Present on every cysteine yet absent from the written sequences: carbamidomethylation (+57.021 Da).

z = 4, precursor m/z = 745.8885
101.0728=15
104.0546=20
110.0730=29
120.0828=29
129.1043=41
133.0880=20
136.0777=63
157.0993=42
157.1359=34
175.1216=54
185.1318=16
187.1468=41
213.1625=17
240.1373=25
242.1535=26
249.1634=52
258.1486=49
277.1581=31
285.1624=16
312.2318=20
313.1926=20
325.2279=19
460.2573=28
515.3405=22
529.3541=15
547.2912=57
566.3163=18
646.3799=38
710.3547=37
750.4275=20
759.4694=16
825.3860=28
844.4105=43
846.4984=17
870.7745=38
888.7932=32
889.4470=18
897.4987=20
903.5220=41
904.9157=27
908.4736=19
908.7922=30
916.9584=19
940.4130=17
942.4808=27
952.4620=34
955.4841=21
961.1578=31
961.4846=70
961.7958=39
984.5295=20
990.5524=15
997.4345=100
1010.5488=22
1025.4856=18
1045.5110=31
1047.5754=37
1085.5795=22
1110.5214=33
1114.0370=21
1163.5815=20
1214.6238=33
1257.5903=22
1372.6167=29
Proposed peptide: VGTLNGIVHSVAFANKDFLGDDYSAVDR (secure, 99%)
Chemical formula: C132H202N36O43
Calculated mass: 2979.4726 Da
Mass error: +17.5 ppm
Intensity explained: 51%
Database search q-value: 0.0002
Species: Brochothrix thermosphacta
Precursor neutral mass: 2979.525 Da
Residues whose order the peaks leave open: N5-I7, S10-V11, A12-K16, A25-D27
Interpreted peaks:
101.0728=15 ?
104.0546=20 ?
110.0730=29 immonium H
120.0828=29 immonium F
129.1043=41 a_2
133.0880=20 ?
136.0777=63 immonium Y
157.0993=42 b_2
157.1359=34 ?
175.1216=54 y_1
185.1318=16 ?
187.1468=41 ?
213.1625=17 internal IV
240.1373=25 b_3-H2O
242.1535=26 ?
249.1634=52 ?
258.1486=49 b_3
277.1581=31 ?
285.1624=16 ?
312.2318=20 ?
313.1926=20 ?
325.2279=19 ?
460.2573=28 y_4
515.3405=22 ?
529.3541=15 ?
547.2912=57 y_5
566.3163=18 b_12-NH3(2+)
646.3799=38 ?
710.3547=37 y_6
750.4275=20 ?
759.4694=16 ?
825.3860=28 y_7
844.4105=43 ?
846.4984=17 ?
870.7745=38 y_24(3+)
888.7932=32 ?
889.4470=18 ?
897.4987=20 ?
903.5220=41 ?
904.9157=27 ?
908.4736=19 y_25(3+)
908.7922=30 ?
916.9584=19 ?
940.4130=17 y_8
942.4808=27 ?
952.4620=34 y_17(2+)
955.4841=21 ?
961.1578=31 y_27(3+)
961.4846=70 y_27(3+) isotope
961.7958=39 ?
984.5295=20 ?
990.5524=15 ?
997.4345=100 y_9
1010.5488=22 ?
1025.4856=18 ?
1045.5110=31 y_19(2+)
1047.5754=37 ?
1085.5795=22 ?
1110.5214=33 y_10
1114.0370=21 y_20(2+)
1163.5815=20 y_21(2+)
1214.6238=33 ?
1257.5903=22 y_11
1372.6167=29 y_12

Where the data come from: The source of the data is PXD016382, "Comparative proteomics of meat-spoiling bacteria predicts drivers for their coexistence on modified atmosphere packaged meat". Sample details: material: bacterial cells; medium: meat simulation medium; time: exponential growth phase. Enzymatic digestion was performed using trypsin. The measurements used Q Exactive HF-X as the mass spectrometer and HCD for fragmentation.